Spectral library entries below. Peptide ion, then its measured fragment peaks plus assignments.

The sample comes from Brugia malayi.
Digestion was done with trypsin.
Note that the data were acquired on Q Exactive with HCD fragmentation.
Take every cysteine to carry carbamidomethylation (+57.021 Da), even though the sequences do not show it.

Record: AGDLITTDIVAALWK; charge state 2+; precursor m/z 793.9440
101.071; 11.5 <a2>
110.071; 22.8
120.081; 51.5
129.066; 26.2 <b2>
129.102; 17.1 <y1-H2O>
130.086; 13.6 <y1-NH3>
136.076; 25.2
143.118; 9.1
147.113; 15.4 <y1>
159.091; 33.5 <Imm-W>
172.108; 9.4
183.113; 9.1
183.149; 9.7
185.092; 11.8
197.128; 9.9 <IT-H2O internal>
199.181; 11.1 <LI-CO internal>
201.123; 24.4 <DL-CO internal>
215.139; 12.0 <IT internal>
227.175; 11.0 <LI internal>
229.118; 17.6 <DL internal>
244.092; 100.0 <b3>
286.139; 10.6 <GDL internal>
300.118; 12.2 <TTD-H2O internal>
312.155; 21.4
318.129; 11.7 <TTD internal>
329.181; 44.1 <a4>
333.191; 21.1 <y2>
357.176; 45.0 <b4>
425.238; 9.3
442.266; 17.9 <a5>
446.276; 11.0 <y3>
470.260; 21.5 <b5>
517.313; 12.3 <y4>
539.330; 9.0
588.348; 11.1 <y5>
654.344; 9.8 <b7-H2O>
915.526; 14.0 <y8>
1016.576; 20.0 <y9>
1117.624; 61.1 <y10>
1230.714; 13.8 <y11>
How sure: 0.99